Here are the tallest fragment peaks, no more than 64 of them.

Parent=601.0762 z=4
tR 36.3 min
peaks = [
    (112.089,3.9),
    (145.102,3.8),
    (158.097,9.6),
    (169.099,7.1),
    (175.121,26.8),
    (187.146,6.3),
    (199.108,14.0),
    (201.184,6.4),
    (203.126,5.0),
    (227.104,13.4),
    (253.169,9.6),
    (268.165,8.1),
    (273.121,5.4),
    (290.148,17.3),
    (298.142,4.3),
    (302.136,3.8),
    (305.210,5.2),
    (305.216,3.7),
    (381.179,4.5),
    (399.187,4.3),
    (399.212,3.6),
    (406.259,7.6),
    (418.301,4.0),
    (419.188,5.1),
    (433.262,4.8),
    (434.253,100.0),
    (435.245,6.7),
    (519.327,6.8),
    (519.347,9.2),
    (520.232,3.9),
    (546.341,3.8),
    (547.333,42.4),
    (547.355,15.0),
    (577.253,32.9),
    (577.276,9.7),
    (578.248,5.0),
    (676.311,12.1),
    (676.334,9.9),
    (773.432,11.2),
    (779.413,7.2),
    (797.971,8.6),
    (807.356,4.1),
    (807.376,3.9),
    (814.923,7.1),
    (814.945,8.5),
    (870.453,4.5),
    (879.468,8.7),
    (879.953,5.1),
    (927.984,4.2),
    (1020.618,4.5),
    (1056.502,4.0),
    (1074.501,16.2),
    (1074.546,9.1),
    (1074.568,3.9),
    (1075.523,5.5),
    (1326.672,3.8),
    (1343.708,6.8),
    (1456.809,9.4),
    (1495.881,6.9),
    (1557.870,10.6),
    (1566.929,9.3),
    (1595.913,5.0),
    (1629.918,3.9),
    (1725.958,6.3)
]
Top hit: (itraq8)-ELPEATILRPAVMVGTEDR
Estimated confidence: 99%
Other possibilities: none in contention
Elemental formula: C97[13C]7H177N28[15N]O33S; Error: -9.7 ppm; Bond coverage: 16 of 18; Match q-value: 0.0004; Source protein: NAD-dependent epimerase/dehydratase domain-containing protein (Ahy_B02g058827, A0A445AFH3); Order not shown by the fragments: L8-R9, P10-A11
Peak identities: 175.121 y1+, 199.108 int(PE-CO), 227.104 int(PE), 268.165 int(PAV), 273.121 y2-NH3+, 290.148 y2+, 298.142 int(PEA), 302.136 int(EAT), 305.210 whole tag, 399.187 int(PEAT), 406.259 a1+, 419.188 y3+, 434.253 b1+, 519.347 a2+, 520.232 y4+, 547.333 b2+, 577.253 y5+, 676.334 y6+, 773.432 b4+, 779.413 y14++, 797.971 b12++, 807.376 y7+, 814.945 y15++, 870.453 y16-H2O++, 879.468 y16++, 927.984 y17++, 1056.502 y10-H2O+, 1074.546 y10+, 1326.672 y12-NH3+, 1343.708 y12+, 1456.809 y13+, 1495.881 b11+, 1557.870 y14+, 1725.958 b13+

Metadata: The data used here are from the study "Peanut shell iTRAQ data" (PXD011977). Source organism: Arachis hypogaea. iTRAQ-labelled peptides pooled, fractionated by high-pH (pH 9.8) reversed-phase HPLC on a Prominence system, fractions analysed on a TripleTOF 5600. Experimental condition: run type: fraction series; material: shell; extract: high-pH reversed-phase peptide fraction; itraq channels: mixed treatment conditions. Protease: trypsin. Acquisition was done on TripleTOF 5600.